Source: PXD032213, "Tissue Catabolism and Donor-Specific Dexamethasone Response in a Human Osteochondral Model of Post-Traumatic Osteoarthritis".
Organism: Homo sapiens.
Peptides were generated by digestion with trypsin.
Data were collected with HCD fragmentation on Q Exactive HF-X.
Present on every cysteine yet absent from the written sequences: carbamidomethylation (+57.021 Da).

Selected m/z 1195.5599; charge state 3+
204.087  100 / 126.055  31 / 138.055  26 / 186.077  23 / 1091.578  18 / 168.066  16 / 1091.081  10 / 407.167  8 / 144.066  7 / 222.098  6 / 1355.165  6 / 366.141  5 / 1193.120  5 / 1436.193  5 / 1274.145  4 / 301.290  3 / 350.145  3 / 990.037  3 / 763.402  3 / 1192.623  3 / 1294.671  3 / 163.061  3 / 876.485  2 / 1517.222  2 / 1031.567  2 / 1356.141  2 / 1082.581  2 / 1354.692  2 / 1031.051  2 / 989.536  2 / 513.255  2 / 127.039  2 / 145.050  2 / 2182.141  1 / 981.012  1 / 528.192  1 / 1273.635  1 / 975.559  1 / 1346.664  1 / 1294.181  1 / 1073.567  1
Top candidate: NSFNISNLLVLHLSHNR plus an N-glycan near 1607 Da; its composition is open, probability 0.90
Neutral mass: 3583.658 Da
Peak assignments:
513.255 y4
763.402 y6
876.485 y7
975.559 y8
138.055 HexNAc fragment
144.066 HexNAc fragment
168.066 HexNAc-2H2O
186.077 HexNAc-H2O
204.087 HexNAc
366.141 HexHexNAc
528.192 Hex2HexNAc
989.536 Y0^2
1091.081 Y1^2
1192.623 Y2^2
1273.635 Y3^2
1354.692 Y4^2
990.037 Y0^2 isotope
1091.578 Y1^2 isotope
1193.120 Y2^2 isotope